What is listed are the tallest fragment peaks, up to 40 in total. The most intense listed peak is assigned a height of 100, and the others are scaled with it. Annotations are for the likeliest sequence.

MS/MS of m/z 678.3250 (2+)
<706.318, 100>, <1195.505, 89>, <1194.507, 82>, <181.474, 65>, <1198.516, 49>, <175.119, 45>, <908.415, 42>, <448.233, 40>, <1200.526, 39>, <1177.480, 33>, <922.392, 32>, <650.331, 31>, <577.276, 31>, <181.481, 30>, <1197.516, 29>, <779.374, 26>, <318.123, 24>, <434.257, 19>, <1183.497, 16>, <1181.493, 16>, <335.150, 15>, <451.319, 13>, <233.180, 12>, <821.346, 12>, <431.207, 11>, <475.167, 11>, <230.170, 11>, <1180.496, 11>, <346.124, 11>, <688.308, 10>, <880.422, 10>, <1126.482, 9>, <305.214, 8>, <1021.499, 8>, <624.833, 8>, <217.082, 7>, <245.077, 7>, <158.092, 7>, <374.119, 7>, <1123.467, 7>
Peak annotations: 158.092 = y1-NH3 | 175.119 = y1 | 217.082 = internal TD | 245.077 = internal DE | 305.214 = cleaved tag | 318.123 = y2-NH3 | 335.150 = y2 | 346.124 = internal TDE | 374.119 = internal DEE | 431.207 = y3-NH3 | 434.257 = b1 | 448.233 = y3 | 475.167 = internal TDEE | 577.276 = y4 | 650.331 = b3 | 688.308 = y5-H2O | 706.318 = y5 | 779.374 = b4 | 821.346 = y6 | 880.422 = a5 | 908.415 = b5 | 922.392 = y7 | 1021.499 = b6
Top hit: (+304.21)-ETDEELC(+57.02)R
Reliability: 0.99
Could also be: nothing close
Mods: a TMTpro tag on the N-terminus and carbamidomethylation on C7
Theoretical neutral mass: 1354.6359 Da
Error: -0.4 ppm
Bonds covered: 7 of 7
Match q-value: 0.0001
Taxon: Mus musculus
Precursor neutral mass: 1354.635 Da

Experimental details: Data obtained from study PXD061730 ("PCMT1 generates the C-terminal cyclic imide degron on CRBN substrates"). Species listed for the study: Homo sapiens and Mus musculus. Sample details: run type: fraction series; material: hippocampus; tmt channels: wild type and Crbn knockout mice (4 each); fraction: 7. The protease used was trypsin. Instrument = Orbitrap Eclipse; fragmentation = HCD.